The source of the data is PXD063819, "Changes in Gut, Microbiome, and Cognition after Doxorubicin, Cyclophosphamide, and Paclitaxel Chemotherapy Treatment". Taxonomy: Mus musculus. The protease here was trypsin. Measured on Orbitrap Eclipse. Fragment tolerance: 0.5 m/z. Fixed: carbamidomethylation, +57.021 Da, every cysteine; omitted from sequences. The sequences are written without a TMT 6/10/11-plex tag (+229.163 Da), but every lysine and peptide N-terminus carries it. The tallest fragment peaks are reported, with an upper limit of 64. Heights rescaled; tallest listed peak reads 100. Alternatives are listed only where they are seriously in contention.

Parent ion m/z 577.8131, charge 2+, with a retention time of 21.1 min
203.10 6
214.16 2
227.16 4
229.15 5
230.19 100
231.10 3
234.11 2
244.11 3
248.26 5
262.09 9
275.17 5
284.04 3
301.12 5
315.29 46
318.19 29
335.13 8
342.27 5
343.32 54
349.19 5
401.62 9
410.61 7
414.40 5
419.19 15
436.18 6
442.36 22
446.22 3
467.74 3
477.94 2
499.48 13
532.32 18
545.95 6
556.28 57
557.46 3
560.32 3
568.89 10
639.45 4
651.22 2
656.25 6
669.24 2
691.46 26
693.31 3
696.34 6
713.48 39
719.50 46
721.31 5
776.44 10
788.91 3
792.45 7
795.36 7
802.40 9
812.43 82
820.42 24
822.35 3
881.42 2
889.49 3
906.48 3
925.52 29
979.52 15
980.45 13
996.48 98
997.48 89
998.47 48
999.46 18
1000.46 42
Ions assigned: a1 (315.29), y2-NH3 (318.19), y2 (335.13), b1 (343.32), a2 (414.40), y3-NH3 (419.19), y3 (436.18), b2 (442.36), b3 (499.48), b4 (556.28), b4 isotope (557.46), precursor-H2O²⁺ (568.89), y5-NH3 (639.45), y5 (656.25), a5 (691.46), y6-NH3 (696.34), y6 (713.48), b5 (719.50), y7-NH3 (795.36), b6-H2O (802.40), y7 (812.43), b6 (820.42)
Proposed sequence: IVGGYTCR, 99%
Monoisotopic mass: 1153.6117 Da; Precursor mass error: -0.0 ppm; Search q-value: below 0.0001; Precursor neutral mass: 1153.612 Da; Stretches of unproven order: C7-R8